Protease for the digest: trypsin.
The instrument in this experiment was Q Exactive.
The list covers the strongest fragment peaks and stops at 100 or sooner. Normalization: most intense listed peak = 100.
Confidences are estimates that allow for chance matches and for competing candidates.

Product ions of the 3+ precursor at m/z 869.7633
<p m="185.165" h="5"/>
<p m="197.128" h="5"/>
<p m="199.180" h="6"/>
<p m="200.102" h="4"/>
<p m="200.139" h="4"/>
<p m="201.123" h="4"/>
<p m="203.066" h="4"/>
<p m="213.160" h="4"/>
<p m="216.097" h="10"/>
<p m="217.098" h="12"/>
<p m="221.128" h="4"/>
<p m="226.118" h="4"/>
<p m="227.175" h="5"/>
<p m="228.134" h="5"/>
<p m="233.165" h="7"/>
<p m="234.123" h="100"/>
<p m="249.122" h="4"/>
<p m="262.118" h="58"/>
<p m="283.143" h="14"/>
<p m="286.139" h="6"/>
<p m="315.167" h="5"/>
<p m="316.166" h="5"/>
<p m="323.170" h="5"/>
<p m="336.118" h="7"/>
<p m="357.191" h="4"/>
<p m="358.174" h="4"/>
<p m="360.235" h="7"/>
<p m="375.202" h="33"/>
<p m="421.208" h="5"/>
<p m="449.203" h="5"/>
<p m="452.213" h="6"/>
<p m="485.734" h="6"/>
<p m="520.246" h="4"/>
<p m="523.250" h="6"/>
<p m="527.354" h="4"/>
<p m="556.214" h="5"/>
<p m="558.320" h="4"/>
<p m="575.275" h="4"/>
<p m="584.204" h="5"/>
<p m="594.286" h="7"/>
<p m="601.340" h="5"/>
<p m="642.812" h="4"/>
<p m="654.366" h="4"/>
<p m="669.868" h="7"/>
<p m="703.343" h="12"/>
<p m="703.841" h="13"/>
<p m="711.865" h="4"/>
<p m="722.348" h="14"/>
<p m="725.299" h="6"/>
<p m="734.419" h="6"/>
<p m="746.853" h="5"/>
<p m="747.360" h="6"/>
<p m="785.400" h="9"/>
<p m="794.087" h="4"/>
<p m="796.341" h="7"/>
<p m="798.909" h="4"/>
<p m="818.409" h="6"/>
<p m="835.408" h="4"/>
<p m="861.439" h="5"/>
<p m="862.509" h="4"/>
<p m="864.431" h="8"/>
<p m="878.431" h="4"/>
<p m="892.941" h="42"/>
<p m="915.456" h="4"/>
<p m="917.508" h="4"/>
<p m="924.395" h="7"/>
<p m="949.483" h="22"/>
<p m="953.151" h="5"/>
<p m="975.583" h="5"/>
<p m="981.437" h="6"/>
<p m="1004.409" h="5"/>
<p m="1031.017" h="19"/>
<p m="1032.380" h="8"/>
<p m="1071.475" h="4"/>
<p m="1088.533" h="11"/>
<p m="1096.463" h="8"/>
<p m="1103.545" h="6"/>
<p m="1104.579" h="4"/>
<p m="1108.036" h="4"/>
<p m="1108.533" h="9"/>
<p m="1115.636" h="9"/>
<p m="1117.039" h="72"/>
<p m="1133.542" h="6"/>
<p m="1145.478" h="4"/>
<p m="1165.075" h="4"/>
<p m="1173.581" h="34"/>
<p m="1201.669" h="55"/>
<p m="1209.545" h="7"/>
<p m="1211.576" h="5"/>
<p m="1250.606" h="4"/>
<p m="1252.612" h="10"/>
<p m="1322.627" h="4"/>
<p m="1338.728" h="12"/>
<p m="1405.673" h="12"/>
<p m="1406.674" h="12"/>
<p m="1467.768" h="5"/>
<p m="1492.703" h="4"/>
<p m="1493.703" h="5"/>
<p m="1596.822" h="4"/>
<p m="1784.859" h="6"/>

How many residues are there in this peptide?
Number of residues: 22.

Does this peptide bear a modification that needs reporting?
Modifications to report: none.

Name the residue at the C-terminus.
R, arginine.

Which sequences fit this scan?
NFIGDYIGMEEHPELQQFVGKR [0.99]

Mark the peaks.
234.123 a2
262.118 b2
286.139 internal IGD
336.118 internal GDY
357.191 b3-18
358.174 b3-17
360.235 y3
375.202 b3
449.203 internal IGDY
601.340 y10(2+)
669.868 y11(2+)
798.909 y13(2+)
864.431 y14(2+)
892.941 y15(2+)
949.483 y16(2+)
975.583 y8
1031.017 y17(2+)
1088.533 y18(2+)
1108.036 y19-18(2+)
1108.533 y19-17(2+)
1117.039 y19(2+)
1165.075 y20-17(2+)
1173.581 y20(2+)
1201.669 y10
1338.728 y11
1467.768 y12
1596.822 y13

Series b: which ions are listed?
b2 and b3.

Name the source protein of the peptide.
Unconventional myosin-Ie (MYO1E, Q12965, Homo sapiens), residues 740 to 761.

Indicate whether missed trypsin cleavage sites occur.
1 missed, following K21.